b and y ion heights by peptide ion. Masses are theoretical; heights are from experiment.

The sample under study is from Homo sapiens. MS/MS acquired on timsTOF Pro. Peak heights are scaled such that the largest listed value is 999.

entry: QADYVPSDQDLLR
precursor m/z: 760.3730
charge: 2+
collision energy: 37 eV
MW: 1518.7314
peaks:
- 315.130, 130 [b3]
- 401.287, 122 [y3]
- 478.193, 204 [b4]
- 577.262, 292 [b5]
- 644.373, 131 [y5]
- 674.314, 89 [b6]
- 759.400, 50 [y6]
- 846.432, 77 [y7]
- 943.484, 999 [y8]
- 1042.553, 208 [y9]
- 1205.616, 84 [y10]
- 1320.643, 81 [y11]

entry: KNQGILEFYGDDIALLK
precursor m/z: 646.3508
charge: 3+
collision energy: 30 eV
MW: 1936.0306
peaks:
- 371.204, 584 [b3]
- 444.318, 274 [y4]
- 465.756, 999 [b8^2]
- 541.309, 422 [b5]
- 557.402, 577 [y5]
- 654.393, 718 [b6]
- 672.429, 626 [y6]
- 783.436, 464 [b7]
- 844.477, 478 [y8]
- 847.954, 380 [y15^2]
- 930.504, 436 [b8]
- 1007.541, 492 [y9]
- 1154.609, 457 [y10]

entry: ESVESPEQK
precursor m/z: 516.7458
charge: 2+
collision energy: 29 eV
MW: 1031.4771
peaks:
- 275.171, 361 [y2]
- 404.214, 311 [y3]
- 501.267, 916 [y4]
- 588.299, 999 [y5]
- 717.341, 783 [y6]
- 816.410, 526 [y7]
- 903.442, 410 [y8]

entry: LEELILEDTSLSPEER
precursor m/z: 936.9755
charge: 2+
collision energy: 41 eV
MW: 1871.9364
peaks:
- 243.134, 580 [b2]
- 372.177, 999 [b3]
- 485.261, 606 [b4]
- 530.257, 580 [y4]
- 598.345, 400 [b5]
- 617.289, 468 [y5]
- 711.429, 580 [b6]
- 730.373, 749 [y6]
- 817.405, 680 [y7]
- 840.471, 337 [b7]
- 918.453, 319 [y8]
- 955.498, 481 [b8]
- 1033.480, 406 [y9]
- 1056.546, 206 [b9]
- 1162.522, 531 [y10]
- 1275.606, 356 [y11]

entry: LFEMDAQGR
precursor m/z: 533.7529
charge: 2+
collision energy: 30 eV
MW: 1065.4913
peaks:
- 261.160, 222 [b2]
- 360.199, 145 [y3]
- 390.202, 199 [b3]
- 431.236, 484 [y4]
- 546.263, 193 [y5]
- 677.304, 534 [y6]
- 806.346, 999 [y7]
- 953.415, 262 [y8]

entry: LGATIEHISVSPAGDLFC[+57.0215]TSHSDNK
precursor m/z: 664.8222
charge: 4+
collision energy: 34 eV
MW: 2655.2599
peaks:
- 456.282, 720 [b5]
- 463.215, 778 [y4]
- 600.274, 360 [y5]
- 687.306, 688 [y6]
- 722.383, 328 [b7]
- 726.315, 712 [y13^2]
- 774.841, 606 [y14^2]
- 781.415, 590 [b16^2]
- 788.353, 450 [y7]
- 835.467, 917 [b8]
- 922.499, 369 [b9]
- 948.384, 999 [y8]
- 1095.452, 786 [y9]
- 1108.600, 639 [b11]
- 1198.563, 393 [b23^2]
- 1380.585, 516 [y12]

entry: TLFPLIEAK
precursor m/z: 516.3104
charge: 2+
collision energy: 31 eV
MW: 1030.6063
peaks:
- 215.139, 286 [b2]
- 218.150, 102 [y2]
- 347.193, 228 [y3]
- 362.207, 177 [b3]
- 459.260, 234 [b4]
- 460.277, 368 [y4]
- 572.344, 116 [b5]
- 573.361, 356 [y5]
- 670.413, 999 [y6]
- 685.428, 72 [b6]
- 817.482, 262 [y7]
- 930.566, 116 [y8]

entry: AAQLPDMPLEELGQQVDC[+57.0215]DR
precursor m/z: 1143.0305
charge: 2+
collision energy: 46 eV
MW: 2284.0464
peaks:
- 384.224, 659 [b4]
- 450.177, 815 [y3]
- 481.277, 437 [b5]
- 727.344, 999 [b7]
- 792.331, 699 [y6]
- 824.397, 854 [b8]
- 937.481, 359 [b9]
- 977.411, 679 [y8]
- 1308.650, 97 [b12]

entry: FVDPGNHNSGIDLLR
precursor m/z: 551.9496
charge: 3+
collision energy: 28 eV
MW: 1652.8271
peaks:
- 362.171, 739 [b3]
- 401.287, 442 [y3]
- 441.199, 701 [b8^2]
- 512.780, 351 [y9^2]
- 516.314, 450 [y4]
- 569.802, 907 [y10^2]
- 598.313, 793 [y11^2]
- 629.398, 579 [y5]
- 646.839, 961 [y12^2]
- 686.420, 679 [y6]
- 704.352, 816 [y13^2]
- 753.887, 557 [y14^2]
- 773.452, 252 [y7]
- 881.390, 564 [b8]
- 887.495, 999 [y8]
- 1024.553, 587 [y9]
- 1138.596, 557 [y10]

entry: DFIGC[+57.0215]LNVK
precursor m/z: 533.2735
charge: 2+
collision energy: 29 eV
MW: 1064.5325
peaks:
- 360.224, 521 [y3]
- 433.208, 462 [b4]
- 473.308, 999 [y4]
- 803.444, 701 [y7]
- 820.366, 478 [b7]

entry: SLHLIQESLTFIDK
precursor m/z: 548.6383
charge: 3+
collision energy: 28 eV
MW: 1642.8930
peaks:
- 312.174, 779 [y5^2]
- 338.182, 283 [b3]
- 375.224, 645 [y3]
- 451.266, 519 [b4]
- 522.292, 999 [y4]
- 564.350, 904 [b5]
- 623.340, 629 [y5]
- 692.409, 472 [b6]
- 736.424, 653 [y6]
- 821.452, 464 [b7]
- 823.456, 559 [y7]
- 908.484, 590 [b8]
- 1122.615, 417 [b10]

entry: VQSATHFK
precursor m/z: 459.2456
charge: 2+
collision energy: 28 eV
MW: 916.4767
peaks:
- 228.134, 819 [b2]
- 386.203, 999 [b4]
- 431.240, 633 [y3]
- 532.288, 865 [y4]
- 603.325, 469 [y5]
- 690.357, 953 [y6]
- 818.416, 288 [y7]